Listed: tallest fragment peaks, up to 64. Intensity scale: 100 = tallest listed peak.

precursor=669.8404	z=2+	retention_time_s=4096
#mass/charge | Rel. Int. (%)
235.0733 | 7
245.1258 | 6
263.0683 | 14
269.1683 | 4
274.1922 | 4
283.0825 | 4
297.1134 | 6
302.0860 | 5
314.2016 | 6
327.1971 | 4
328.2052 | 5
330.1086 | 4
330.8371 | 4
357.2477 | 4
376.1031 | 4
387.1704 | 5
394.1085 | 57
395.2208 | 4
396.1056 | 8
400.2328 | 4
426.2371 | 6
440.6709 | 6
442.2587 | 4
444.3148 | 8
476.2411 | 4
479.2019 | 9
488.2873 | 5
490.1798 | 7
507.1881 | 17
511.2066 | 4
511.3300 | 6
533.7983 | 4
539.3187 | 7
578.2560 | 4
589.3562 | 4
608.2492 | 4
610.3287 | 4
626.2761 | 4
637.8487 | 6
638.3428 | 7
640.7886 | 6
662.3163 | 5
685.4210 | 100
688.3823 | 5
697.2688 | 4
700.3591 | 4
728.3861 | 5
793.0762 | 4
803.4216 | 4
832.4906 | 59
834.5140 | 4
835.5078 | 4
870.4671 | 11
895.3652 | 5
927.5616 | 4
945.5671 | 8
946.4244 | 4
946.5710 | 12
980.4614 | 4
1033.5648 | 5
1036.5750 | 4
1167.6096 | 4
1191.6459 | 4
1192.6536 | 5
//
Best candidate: M[Oxidation]DMLFPGSIALK [very high]
Modified residues: oxidation on M1 | Formula: C60H99N13O17S2 | Calculated mass: 1337.6723 Da | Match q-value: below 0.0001 | Protein: Microtubule-associated protein RP/EB family member 1 (MAPRE1, Q15691) | Organism: Homo sapiens | Observed mass: 1337.666 Da | Peptide ends: one end was not made by the enzyme
Matched peaks: 235.0733: a2, 245.1258: int. FP, 263.0683: b2, 314.2016: y3-NH3, 330.1086: b3-CH4SO, 376.1031: b3-H2O, 394.1085: b3, 444.3148: y4, 507.1881: b4, 539.3187: int. PGSIAL, 685.4210: y7, 832.4906: y8, 895.3652: b8, 927.5616: y9-H2O, 945.5671: y9, 1191.6459: y11, 1192.6536: y11+i

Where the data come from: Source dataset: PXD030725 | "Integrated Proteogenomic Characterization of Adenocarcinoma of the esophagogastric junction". In terms of species, the sample is from Homo sapiens. Sample conditions: material: esophagogastric junction tissue. Peptides were generated by digestion with trypsin. The peptides were measured on autoflex.